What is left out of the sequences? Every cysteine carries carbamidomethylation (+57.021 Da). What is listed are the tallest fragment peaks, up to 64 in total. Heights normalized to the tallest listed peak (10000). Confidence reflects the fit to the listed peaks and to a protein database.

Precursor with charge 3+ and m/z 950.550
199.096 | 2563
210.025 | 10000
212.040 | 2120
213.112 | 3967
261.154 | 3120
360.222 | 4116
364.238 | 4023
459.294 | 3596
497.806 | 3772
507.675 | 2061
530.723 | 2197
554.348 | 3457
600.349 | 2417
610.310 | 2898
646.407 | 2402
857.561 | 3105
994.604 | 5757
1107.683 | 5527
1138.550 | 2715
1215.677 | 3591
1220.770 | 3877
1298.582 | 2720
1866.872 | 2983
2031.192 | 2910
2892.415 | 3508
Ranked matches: {"TTQLRAPLLIIAEDVTGEALATLVVNK": "highly likely, 90%"}
Elemental formula: C127H221N33O40; Explained intensity: 50%; Bond coverage: 10 of 26; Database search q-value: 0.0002; Measured neutral mass: 2848.628 Da; Order not fixed by the main ion series: T1-R5, A6-L9, E13-V15, T16-A19, L20-L23, N26-K27
Peak assignments: 261.154 -> y2+, 360.222 -> y3+, 459.294 -> y4+, 497.806 -> b9++, 554.348 -> b10++, 600.349 -> b5+, 646.407 -> b12++, 857.561 -> y8+, 994.604 -> b9+, 1107.683 -> b10+, 1215.677 -> y12+, 1220.770 -> b11+

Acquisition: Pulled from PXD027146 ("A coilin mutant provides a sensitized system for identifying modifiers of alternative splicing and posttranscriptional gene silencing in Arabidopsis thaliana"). This one is from Arabidopsis thaliana. Sample conditions: strain: Col-0; material: seedlings; time: 2 weeks old. enzyme=trypsin. MS2 spectra: HCD, acquired on Q Exactive.